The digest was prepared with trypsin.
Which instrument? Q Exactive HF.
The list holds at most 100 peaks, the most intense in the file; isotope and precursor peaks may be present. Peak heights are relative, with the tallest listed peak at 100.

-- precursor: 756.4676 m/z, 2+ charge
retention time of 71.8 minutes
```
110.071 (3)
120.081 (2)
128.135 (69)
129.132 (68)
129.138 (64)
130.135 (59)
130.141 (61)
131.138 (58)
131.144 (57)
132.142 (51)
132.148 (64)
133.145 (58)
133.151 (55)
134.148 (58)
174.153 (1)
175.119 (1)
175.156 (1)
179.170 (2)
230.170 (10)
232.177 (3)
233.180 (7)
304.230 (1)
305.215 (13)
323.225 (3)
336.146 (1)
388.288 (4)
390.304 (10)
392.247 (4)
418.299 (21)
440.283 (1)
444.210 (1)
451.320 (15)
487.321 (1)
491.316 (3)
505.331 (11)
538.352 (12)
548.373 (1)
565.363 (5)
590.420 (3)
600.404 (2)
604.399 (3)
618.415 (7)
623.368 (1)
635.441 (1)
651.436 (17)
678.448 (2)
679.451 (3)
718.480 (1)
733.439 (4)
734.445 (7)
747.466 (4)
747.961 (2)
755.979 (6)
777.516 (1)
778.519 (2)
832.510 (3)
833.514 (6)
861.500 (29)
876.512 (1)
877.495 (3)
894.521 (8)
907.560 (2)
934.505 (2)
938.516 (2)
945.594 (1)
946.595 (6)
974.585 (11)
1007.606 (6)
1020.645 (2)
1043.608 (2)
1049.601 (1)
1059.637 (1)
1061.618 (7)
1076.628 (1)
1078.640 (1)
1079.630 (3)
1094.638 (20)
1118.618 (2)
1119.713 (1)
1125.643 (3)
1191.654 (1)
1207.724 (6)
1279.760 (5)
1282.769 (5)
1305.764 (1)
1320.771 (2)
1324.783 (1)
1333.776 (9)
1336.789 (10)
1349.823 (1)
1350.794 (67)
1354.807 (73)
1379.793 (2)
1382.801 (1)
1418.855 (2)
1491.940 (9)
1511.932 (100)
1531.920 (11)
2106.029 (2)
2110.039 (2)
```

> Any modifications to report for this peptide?
Yes. The peptide carries the following: a TMTpro tag on the N-terminus and a TMTpro tag on K8.

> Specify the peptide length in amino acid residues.
8 amino acid residues.

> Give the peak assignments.
451.320 = y1 +K(tmtpro), 538.352 = y2 +S, 651.436 = y3 +L, 894.521 = y5 +QD, 1007.606 = y6 +L, 1094.638 = y7 +S, 418.299 = b1 +(tmtpro)-I, 505.331 = b2 +S, 618.415 = b3 +L, 861.500 = b5 +QD, 974.585 = b6 +L, 1061.618 = b7 +S, 876.512 = y5-H2O, 877.495 = y5-NH3, 1076.628 = y7-H2O, 487.321 = b2-H2O, 600.404 = b3-H2O, 1043.608 = b7-H2O, 390.304 = a1, 590.420 = a3, 946.595 = a6, 747.466 = precursor-H2O^2+, 1511.932 = precursor, 444.210 = int(SLQD), 305.215 = tag ion, 128.135 = reporter ion, 129.132 = reporter ion, 129.138 = reporter ion, 130.135 = reporter ion, 130.141 = reporter ion, 131.138 = reporter ion, 131.144 = reporter ion, 132.142 = reporter ion, 132.148 = reporter ion, 133.145 = reporter ion, 133.151 = reporter ion, 134.148 = reporter ion, 747.961 = precursor-H2O^2+ isotope

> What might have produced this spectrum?
- (tmtpro)-ISLQDLSK(tmtpro) (near certain)
Another precursor seems to contribute: (tmtpro)-SVLEVINK(tmtpro) [z=2] - 491.316 = b2, 565.363 = y2, 604.399 = b3, 678.448 = y3, 733.439 = b4, 777.516 = y4, 832.510 = b5, 945.594 = b6, 1059.637 = b7